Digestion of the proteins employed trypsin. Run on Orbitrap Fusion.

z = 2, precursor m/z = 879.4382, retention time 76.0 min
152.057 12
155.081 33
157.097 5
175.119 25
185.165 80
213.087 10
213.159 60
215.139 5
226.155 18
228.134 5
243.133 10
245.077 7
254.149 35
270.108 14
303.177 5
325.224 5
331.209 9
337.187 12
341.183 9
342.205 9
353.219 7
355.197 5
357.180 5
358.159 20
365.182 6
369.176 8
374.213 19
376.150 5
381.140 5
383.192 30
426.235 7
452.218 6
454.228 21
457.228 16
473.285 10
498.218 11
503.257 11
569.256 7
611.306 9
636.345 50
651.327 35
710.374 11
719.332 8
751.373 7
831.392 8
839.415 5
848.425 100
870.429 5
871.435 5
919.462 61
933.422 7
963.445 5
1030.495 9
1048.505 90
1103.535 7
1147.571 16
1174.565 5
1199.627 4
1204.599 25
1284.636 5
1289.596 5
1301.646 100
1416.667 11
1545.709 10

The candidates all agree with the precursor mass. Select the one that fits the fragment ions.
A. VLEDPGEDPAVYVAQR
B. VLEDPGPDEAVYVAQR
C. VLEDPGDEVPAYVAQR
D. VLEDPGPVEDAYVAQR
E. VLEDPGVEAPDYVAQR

It is E, VLEDPGVEAPDYVAQR. The number of matched b and y ions is 15 for A, 15 for B, 15 for C, 15 for D and 21 for E.

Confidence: very strong
Ions assigned:
internal-PG: 155.081
internal-GV: 157.097
y1: 175.119
a2: 185.165
internal-DP: 213.087
b2: 213.159
internal-LE-CO: 215.139
internal-LE: 243.133
internal-ED: 245.077
internal-PGV: 254.149
internal-DPG: 270.108
y2: 303.177
b3: 342.205
internal-LED: 358.159
internal-DPGV: 369.176
y3: 374.213
internal-PDY: 376.150
internal-PGVE: 383.192
internal-PGVEA: 454.228
b4: 457.228
y4: 473.285
b6: 611.306
y5: 636.345
y12(2+): 651.327
b7: 710.374
y6: 751.373
y7-NH3: 831.392
b8: 839.415
y7: 848.425
parent-H2O(2+): 870.429
y8: 919.462
y9-H2O: 1030.495
y9: 1048.505
y10: 1147.571
y11: 1204.599
y12: 1301.646
y13: 1416.667
y14: 1545.709